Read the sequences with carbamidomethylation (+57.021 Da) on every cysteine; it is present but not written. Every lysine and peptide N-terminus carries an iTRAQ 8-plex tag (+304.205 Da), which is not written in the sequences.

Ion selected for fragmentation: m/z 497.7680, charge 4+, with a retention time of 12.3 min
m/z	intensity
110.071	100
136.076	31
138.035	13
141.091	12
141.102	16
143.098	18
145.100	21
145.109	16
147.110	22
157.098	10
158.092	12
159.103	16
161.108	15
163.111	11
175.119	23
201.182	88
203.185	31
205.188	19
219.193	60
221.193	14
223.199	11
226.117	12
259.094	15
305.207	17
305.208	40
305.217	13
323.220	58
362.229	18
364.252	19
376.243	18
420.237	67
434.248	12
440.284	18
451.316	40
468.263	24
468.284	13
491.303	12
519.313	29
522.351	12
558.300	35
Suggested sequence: DVPADNVSGGFSSK - toss-up, 60%
Measured neutral mass: 1987.043 Da
Ions assigned:
110.071	100	unknown
136.076	31	unknown
138.035	13	unknown
141.091	12	unknown
141.102	16	unknown
143.098	18	unknown
145.100	21	unknown
145.109	16	unknown
147.110	22	unknown
157.098	10	unknown
158.092	12	unknown
159.103	16	unknown
161.108	15	unknown
163.111	11	unknown
175.119	23	unknown
201.182	88	unknown
203.185	31	unknown
205.188	19	unknown
219.193	60	unknown
221.193	14	unknown
223.199	11	unknown
226.117	12	unknown
259.094	15	unknown
305.207	17	unknown
305.208	40	unknown
305.217	13	unknown
323.220	58	unknown
362.229	18	unknown
364.252	19	unknown
376.243	18	unknown
420.237	67	b1
434.248	12	unknown
440.284	18	unknown
451.316	40	y1
468.263	24	unknown
468.284	13	unknown
491.303	12	a2
519.313	29	b2
522.351	12	unknown
558.300	35	unknown

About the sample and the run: organism=Arachis hypogaea. Digest: trypsin. Data were collected on TripleTOF 5600.